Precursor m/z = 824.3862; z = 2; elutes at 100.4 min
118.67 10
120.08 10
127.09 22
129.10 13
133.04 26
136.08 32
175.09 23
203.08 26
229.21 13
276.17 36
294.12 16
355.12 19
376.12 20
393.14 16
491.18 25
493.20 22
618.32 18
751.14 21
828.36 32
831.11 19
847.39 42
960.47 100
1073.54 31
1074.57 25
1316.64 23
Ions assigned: 276.17 [y2 +TR], 618.32 [y5 +LND], 847.39 [y7 +ND], 960.47 [y8 +I], 1316.64 [y11 +DQI], 203.08 [b2 +AM], 175.09 [a2], 376.12 [int. MED]
Assignment: AMEDQIINDLNDTR
P(correct): 0.99
PTMs: none
Monoisotopic mass: 1646.7570 Da
Precursor error: +0.5 ppm
Explained intensity: 45%
Bond coverage: 6 of 13
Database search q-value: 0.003
Measured neutral mass: 1646.758 Da

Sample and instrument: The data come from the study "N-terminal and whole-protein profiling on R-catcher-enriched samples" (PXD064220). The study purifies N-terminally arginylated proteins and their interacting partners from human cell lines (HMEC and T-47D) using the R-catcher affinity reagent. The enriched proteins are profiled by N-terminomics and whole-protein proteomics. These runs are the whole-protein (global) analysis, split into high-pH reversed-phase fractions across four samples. Sample conditions: organism: Homo sapiens; material: cell line lysate, R-catcher-enriched proteins; treatment: R-catcher pull-down (N-terminal arginylation binder); extract: whole-protein tryptic digest, high-pH RPLC fractionated; fraction: high-pH fraction 02. Proteins were proteolysed with trypsin. Instrument: Q Exactive, HCD.